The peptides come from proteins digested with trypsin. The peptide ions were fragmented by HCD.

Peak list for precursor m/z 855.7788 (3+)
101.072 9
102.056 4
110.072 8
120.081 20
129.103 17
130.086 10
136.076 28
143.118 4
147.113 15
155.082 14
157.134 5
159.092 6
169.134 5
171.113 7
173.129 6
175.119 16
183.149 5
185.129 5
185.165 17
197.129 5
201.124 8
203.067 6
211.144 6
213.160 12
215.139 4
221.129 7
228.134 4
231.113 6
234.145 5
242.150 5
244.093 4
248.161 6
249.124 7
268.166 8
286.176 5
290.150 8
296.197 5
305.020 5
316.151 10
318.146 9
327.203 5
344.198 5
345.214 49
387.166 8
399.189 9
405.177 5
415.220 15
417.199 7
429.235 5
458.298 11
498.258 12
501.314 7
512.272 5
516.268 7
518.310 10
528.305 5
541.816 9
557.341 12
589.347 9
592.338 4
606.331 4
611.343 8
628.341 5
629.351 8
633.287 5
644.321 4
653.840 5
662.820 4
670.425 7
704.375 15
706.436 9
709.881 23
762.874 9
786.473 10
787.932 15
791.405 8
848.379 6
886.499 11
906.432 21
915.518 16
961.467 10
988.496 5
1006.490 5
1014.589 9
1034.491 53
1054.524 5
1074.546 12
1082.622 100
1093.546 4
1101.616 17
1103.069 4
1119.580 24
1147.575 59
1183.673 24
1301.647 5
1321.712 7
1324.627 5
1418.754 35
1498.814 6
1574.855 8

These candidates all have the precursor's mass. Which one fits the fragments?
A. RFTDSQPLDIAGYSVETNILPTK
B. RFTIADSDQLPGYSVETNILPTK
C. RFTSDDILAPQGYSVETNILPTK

Selected: B, RFTIADSDQLPGYSVETNILPTK.

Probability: 0.99
Marked peaks: {"101.07": "immonium Q", "102.06": "immonium E", "120.08": "immonium F", "129.10": "y1-18", "130.09": "y1-17", "136.08": "immonium Y", "147.11": "y1", "155.08": "internal PG", "157.13": "internal IA-28", "183.15": "internal LP-28", "185.13": "internal IA", "197.13": "internal TI-18", "203.07": "internal DS", "211.14": "internal LP", "215.14": "internal TI", "221.13": "internal FT-28", "228.13": "internal NI", "231.11": "internal FT-18", "242.15": "internal QL", "244.09": "internal DQ", "248.16": "y2", "249.12": "internal FT", "268.17": "internal LPG", "286.18": "internal TIA", "316.15": "internal SVE", "318.15": "internal PGY", "327.20": "y3-18", "345.21": "y3", "405.18": "internal PGYS", "417.20": "internal SVET", "458.30": "y4", "518.31": "b4", "589.35": "b5", "633.29": "internal PGYSVE", "704.38": "b6", "709.88": "y13^2+", "786.47": "y7", "791.41": "b7", "906.43": "b8", "915.52": "y8", "1006.49": "a9", "1014.59": "y9", "1034.49": "b9", "1054.52": "b19^2+", "1101.62": "y10", "1119.58": "a10", "1147.58": "b10", "1301.65": "b12", "1321.71": "y12", "1418.75": "y13"}
Further peaks fit a co-eluting peptide: VISDLTPVSELPLTAR, charge 2, m/z 855.98; its peaks: y1 175.12, b2 213.16, b4 415.22, b5 528.31, y5 557.34, b6 629.35, y6 670.43, y8 886.50, y10 1082.62, y11 1183.67, y14 1498.81